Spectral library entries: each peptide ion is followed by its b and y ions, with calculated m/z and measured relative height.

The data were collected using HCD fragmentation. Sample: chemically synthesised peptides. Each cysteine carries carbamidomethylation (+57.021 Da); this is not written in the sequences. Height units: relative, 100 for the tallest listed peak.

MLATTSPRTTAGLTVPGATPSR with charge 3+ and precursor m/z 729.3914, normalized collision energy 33
175.119 7 y1
245.132 19 b2
316.169 8 b3
343.185 29 y7++
359.204 5 y3
417.217 2 b4
460.251 3 y4
531.289 4 y5
588.310 16 y6
594.806 2 b12++
685.363 100 y7
784.431 6 y8
791.439 4 y16++
834.955 8 y17++
885.479 16 y9
936.003 12 y19++
963.012 3 b20++
971.521 37 y20++
1028.063 4 y21++
1188.604 5 b12
1301.688 3 b13
1402.736 4 b14
1501.804 4 b15

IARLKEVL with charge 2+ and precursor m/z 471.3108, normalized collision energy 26
132.102 100 y1
185.128 20 b2
231.170 23 y2
356.229 8 b6++
405.763 58 b7++
582.409 13 b5
711.451 18 b6
828.530 8 y7

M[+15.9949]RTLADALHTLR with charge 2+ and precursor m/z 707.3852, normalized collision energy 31
175.119 59 y1
288.203 6 y2
389.251 8 y3
513.263 6 b9++
518.276 4 b4
526.310 9 y4
563.787 8 b10++
633.867 7 y11++
704.340 47 b6
710.431 100 y6
825.458 11 y7
888.461 9 b8
896.495 12 y8
1009.579 9 y9
1110.627 28 y10
1239.651 5 b11

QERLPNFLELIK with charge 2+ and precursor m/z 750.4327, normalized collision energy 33
147.113 57 y1
258.108 3 b2
260.197 45 y2
369.698 4 b6++
373.281 26 y3
414.210 9 b3
443.233 48 b7++
487.289 1 y8++
499.775 41 b8++
502.324 13 y4
527.294 11 b4
564.296 92 b9++
615.408 4 y5
620.838 19 b10++
621.882 6 y10++
624.346 1 b5
677.380 3 b11++
686.403 2 y11++
738.389 16 b6
762.476 2 y6
876.519 1 y7
885.458 30 b7
973.572 10 y8
998.542 22 b8
1086.656 4 y9
1127.584 100 b9
1240.668 58 b10
1353.753 26 b11
1371.799 4 y11

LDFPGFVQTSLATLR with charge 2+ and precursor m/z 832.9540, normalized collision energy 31
175.119 6 y1
229.118 16 b2
288.203 4 y2
376.187 4 b3
389.251 8 y3
460.288 12 y4
473.239 1 b4
530.261 4 b5
573.372 8 y5
645.364 100 y12++
660.404 16 y6
677.329 4 b6
718.898 30 y13++
761.452 32 y7
776.398 2 b7
776.412 2 y14++
889.510 54 y8
988.579 45 y9
1135.647 14 y10
1192.668 32 y11
1289.721 42 y12
1377.705 1 b13
1436.790 2 y13

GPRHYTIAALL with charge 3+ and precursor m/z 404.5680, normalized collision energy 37
132.102 90 y1
224.624 3 b4++
245.186 9 y2
306.156 18 b5++
311.183 12 b3
356.680 100 b6++
413.222 29 b7++
448.242 21 b4
448.741 18 b8++
611.305 12 b5
712.353 46 b6
825.437 12 b7
896.474 12 b8
967.511 12 b9

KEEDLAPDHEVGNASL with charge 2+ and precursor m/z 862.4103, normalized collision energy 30
110.071 7 Imm-H
132.102 4 y1
219.134 21 y2
258.145 14 b2
290.171 5 y3
387.187 17 b3
404.214 3 y4
461.235 7 y5
471.220 5 y9++
502.214 42 b4
518.241 18 b9++
560.304 13 y6
582.762 62 b10++
615.298 32 b5
632.296 36 b11++
660.807 22 b12++
669.320 11 y13++
686.336 96 b6
689.346 6 y7
717.828 71 b13++
753.347 100 b14++
783.388 6 b7
796.863 48 b15++
826.405 18 y8
898.415 19 b8
941.432 7 y9
1035.474 23 b9
1038.485 73 y10
1109.522 31 y11
1164.517 24 b10
1222.606 11 y12
1263.585 23 b11
1320.607 9 b12
1337.633 5 y13
1466.676 4 y14
1595.718 3 y15

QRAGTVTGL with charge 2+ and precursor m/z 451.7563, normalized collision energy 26
132.102 63 y1
189.123 98 y2
285.167 5 b2
290.171 37 y3
357.698 12 b7++
386.209 31 b8++
514.273 28 b5
613.342 94 b6
714.389 100 b7
771.411 83 b8
774.447 7 y8

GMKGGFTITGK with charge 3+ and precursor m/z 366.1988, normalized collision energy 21
147.113 16 y1
189.069 2 b2
204.134 26 y2
209.637 11 y4++
260.160 12 y5++
305.182 100 y3
317.164 19 b3
340.165 2 b7++
418.266 52 y4
431.207 9 b5
454.764 18 y9++
475.742 2 b10++
519.314 23 y5
578.276 39 b6
679.323 35 b7

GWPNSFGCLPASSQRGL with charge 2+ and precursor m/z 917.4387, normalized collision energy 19
244.108 3 b2
345.224 1 y3
542.236 2 b5
560.315 2 y5
647.347 3 y6
689.304 4 b6
718.384 1 y7
746.326 1 b7
795.888 100 y15++
815.437 18 y8
823.381 2 b15++
851.891 1 b16++
888.928 1 y16++
906.356 1 b8
928.521 3 y9
1019.440 6 b9
1088.552 2 y10
1145.573 9 y11
1292.642 3 y12
1379.674 2 y13
1493.717 2 y14
1590.769 3 y15

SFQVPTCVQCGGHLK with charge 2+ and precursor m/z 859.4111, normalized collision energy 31
147.113 1 y1
235.108 16 b2
260.197 1 y2
363.166 45 b3
397.256 1 y3
454.277 1 y4
462.235 7 b4
511.299 3 y5
529.747 1 y9++
580.271 1 y10++
628.797 24 y11++
671.329 7 y6
678.332 5 y12++
799.388 7 y7
898.456 4 y8
1058.487 6 y9
1159.535 6 y10
1256.587 100 y11
1355.656 8 y12